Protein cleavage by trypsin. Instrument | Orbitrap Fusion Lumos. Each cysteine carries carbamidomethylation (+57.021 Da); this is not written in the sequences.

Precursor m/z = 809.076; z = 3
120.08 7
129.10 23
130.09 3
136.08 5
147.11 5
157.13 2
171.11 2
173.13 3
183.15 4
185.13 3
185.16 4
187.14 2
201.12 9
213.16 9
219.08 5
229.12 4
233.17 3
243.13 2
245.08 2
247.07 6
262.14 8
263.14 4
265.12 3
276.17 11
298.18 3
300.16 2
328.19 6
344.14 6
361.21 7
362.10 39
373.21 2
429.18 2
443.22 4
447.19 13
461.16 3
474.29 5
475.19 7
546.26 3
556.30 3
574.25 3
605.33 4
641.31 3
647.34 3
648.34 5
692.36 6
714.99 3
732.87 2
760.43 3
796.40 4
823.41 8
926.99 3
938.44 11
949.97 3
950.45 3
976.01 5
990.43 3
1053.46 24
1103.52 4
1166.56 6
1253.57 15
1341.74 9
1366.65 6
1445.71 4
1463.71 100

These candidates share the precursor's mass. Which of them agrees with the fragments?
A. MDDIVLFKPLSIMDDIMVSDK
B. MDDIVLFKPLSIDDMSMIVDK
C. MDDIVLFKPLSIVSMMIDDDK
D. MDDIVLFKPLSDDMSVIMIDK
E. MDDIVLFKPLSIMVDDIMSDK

Option: B; peptide: MDDIVLFKPLSIDDMSMIVDK. A count of matched b and y ions gives 14 for A, 19 for B, 13 for C, 12 for D and 13 for E.

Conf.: firm, 99%
Ion assignments: immonium F at 120.08, y1-H2O at 129.10, y1-NH3 at 130.09, y1 at 147.11, internal LS-CO at 173.13, internal IV-CO at 185.16, internal LS at 201.12, internal IV at 213.16, a2 at 219.08, internal DI at 229.12, b2 at 247.07, y2 at 262.14, internal FK at 276.17, internal PLS at 298.18, internal DIV at 328.19, internal DDI at 344.14, y3 at 361.21, b3 at 362.10, a4 at 447.19, y4 at 474.29, b4 at 475.19, a5 at 546.26, b5 at 574.25, y5 at 605.33, y6 at 692.36, y14²⁺ at 796.40, y7 at 823.41, y8 at 938.44, y17²⁺ at 976.01, y9 at 1053.46, y10 at 1166.56, y11 at 1253.57, y12 at 1366.65, y13-H2O at 1445.71, y13 at 1463.71